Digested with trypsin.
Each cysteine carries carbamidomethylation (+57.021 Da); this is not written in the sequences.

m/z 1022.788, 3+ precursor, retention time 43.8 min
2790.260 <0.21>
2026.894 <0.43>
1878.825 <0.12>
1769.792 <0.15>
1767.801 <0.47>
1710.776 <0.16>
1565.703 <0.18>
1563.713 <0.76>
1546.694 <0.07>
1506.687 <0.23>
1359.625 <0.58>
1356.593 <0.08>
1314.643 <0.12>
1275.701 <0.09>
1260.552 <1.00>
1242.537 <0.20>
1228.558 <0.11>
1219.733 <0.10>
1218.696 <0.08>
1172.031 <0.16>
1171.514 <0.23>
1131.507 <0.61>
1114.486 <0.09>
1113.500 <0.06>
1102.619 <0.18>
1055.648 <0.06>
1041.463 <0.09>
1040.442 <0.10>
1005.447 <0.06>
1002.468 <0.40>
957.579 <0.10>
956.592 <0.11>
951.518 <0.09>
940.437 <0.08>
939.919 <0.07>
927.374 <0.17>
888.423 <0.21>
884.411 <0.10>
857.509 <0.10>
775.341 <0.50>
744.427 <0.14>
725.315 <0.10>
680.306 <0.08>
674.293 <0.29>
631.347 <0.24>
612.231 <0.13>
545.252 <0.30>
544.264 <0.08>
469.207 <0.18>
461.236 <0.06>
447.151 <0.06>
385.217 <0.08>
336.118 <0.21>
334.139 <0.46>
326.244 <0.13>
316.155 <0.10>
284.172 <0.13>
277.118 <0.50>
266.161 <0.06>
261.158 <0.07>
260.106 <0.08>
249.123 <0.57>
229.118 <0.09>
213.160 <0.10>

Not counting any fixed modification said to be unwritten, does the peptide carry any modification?
Modifications to report: none.

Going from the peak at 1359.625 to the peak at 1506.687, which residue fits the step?
The spacing comes out at 147.062. That corresponds to phenylalanine (F), residue mass 147.068.

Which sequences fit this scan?
FEGYDLSDIMQGFGFVEENLTECTHK [0.99]

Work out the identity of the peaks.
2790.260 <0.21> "y24"
2026.894 <0.43> "y17"
1878.825 <0.12> "y16-NH3"
1769.792 <0.15> "?"
1767.801 <0.47> "y15"
1710.776 <0.16> "y14"
1565.703 <0.18> "?"
1563.713 <0.76> "y13"
1546.694 <0.07> "y13-NH3"
1506.687 <0.23> "y12"
1359.625 <0.58> "y11"
1356.593 <0.08> "b12"
1314.643 <0.12> "?"
1275.701 <0.09> "?"
1260.552 <1.00> "y10"
1242.537 <0.20> "y10-H2O"
1228.558 <0.11> "?"
1219.733 <0.10> "?"
1218.696 <0.08> "?"
1172.031 <0.16> "?"
1171.514 <0.23> "b10"
1131.507 <0.61> "y9"
1114.486 <0.09> "y9-NH3"
1113.500 <0.06> "y9-H2O"
1102.619 <0.18> "?"
1055.648 <0.06> "?"
1041.463 <0.09> "?"
1040.442 <0.10> "?"
1005.447 <0.06> "y17-NH3 2+"
1002.468 <0.40> "y8"
957.579 <0.10> "?"
956.592 <0.11> "?"
951.518 <0.09> "?"
940.437 <0.08> "?"
939.919 <0.07> "y16-NH3 2+"
927.374 <0.17> "b8"
888.423 <0.21> "y7"
884.411 <0.10> "y15 2+"
857.509 <0.10> "?"
775.341 <0.50> "y6"
744.427 <0.14> "?"
725.315 <0.10> "b6"
680.306 <0.08> "y11 2+"
674.293 <0.29> "y5"
631.347 <0.24> "?"
612.231 <0.13> "b5"
545.252 <0.30> "y4"
544.264 <0.08> "?"
469.207 <0.18> "?"
461.236 <0.06> "?"
447.151 <0.06> "?"
385.217 <0.08> "y3"
336.118 <0.21> "internal-GYD"
334.139 <0.46> "b3"
326.244 <0.13> "?"
316.155 <0.10> "?"
284.172 <0.13> "y2"
277.118 <0.50> "b2"
266.161 <0.06> "y2-H2O"
261.158 <0.07> "?"
260.106 <0.08> "internal-MQ"
249.123 <0.57> "a2"
229.118 <0.09> "internal-DL"
213.160 <0.10> "?"